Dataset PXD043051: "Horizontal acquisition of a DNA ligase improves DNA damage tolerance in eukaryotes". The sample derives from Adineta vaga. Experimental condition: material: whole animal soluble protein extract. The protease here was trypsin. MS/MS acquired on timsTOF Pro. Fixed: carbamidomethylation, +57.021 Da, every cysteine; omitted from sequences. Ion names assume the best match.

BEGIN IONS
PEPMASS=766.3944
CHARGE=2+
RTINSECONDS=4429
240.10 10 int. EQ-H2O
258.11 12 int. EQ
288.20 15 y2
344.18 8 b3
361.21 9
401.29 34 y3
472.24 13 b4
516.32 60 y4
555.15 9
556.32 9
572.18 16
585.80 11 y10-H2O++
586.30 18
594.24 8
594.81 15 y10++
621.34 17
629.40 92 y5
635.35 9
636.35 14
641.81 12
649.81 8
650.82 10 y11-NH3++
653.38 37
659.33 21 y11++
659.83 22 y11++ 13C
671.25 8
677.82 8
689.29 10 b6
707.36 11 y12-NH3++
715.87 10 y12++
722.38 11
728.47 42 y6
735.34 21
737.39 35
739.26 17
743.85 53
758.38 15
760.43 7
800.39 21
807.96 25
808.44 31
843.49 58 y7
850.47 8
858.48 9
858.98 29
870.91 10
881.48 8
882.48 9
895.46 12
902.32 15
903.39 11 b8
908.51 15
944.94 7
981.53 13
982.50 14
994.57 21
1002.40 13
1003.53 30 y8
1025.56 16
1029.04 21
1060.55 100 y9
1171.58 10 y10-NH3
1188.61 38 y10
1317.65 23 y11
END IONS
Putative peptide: TIEQGCDVLDILR, toss-up / TLEQGCDVLDILR, toss-up
Mass alone cannot separate the I and L versions.
Precursor neutral mass: 1530.774 Da